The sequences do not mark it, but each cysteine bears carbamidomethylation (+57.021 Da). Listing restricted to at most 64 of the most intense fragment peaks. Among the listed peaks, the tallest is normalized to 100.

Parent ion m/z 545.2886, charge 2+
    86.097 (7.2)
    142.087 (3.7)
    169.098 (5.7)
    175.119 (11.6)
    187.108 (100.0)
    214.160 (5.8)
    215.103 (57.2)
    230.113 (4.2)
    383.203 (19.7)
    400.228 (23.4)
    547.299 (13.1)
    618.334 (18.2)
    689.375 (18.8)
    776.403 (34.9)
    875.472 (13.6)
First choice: DVVSAAFPGAR (99%)
Chemical formula: C48H76N14O15; Cleavages seen: 7 of 10; Neutral mass: 1088.563 Da; Order not shown by the fragments: D1-V2, P8-A10
Assigned peaks: y(1) 175.12; y(4) 400.23; y(5) 547.30; y(6) 618.33; y(7) 689.38; y(8) 776.40; y(9) 875.47; b(2) 215.10; y(4)-NH3 383.20; a(2) 187.11; internal SAA 230.11

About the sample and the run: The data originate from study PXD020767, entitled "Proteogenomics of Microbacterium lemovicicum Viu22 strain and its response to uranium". The specimen is from Microbacterium sp. LEw-1055. The sample: strain: Viu22. The peptides come from proteins digested with trypsin. Source instrument: Q Exactive HF.